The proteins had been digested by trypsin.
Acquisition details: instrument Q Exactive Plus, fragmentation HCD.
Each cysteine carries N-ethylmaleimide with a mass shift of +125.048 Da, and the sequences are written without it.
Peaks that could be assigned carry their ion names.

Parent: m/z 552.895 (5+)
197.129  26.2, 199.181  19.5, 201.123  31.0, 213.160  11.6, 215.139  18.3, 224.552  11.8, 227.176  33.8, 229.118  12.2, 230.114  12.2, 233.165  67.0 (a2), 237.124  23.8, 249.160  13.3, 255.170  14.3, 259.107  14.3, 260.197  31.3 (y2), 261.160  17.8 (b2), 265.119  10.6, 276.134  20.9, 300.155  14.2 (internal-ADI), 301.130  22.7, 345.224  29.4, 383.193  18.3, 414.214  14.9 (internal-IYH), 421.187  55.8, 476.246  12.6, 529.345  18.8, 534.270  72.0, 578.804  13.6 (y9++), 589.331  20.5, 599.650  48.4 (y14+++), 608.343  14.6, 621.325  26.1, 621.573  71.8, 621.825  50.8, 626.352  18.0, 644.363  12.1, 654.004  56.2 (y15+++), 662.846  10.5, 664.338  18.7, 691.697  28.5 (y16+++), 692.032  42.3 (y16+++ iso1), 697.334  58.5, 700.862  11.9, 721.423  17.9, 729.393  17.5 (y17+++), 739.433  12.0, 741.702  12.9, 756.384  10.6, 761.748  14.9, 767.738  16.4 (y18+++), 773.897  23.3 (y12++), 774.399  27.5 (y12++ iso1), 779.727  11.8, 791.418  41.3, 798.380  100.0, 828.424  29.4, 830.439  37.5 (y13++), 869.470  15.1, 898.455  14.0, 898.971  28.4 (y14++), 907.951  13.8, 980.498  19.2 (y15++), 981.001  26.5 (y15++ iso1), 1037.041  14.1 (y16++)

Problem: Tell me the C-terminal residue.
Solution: The residue is lysine (K).

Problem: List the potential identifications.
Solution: IFQADIIYHLFDKFTAYREELK
Confidence: very high

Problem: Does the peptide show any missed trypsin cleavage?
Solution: The count is 2, after K13 and R18.

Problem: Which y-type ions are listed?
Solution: y2, y9, y12, y13, y14, y15, y16, y17 and y18.

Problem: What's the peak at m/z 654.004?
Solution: m/z 654.004 = y15+++; the last 15 residues (YHLFDKFTAYREELK), charge 3+.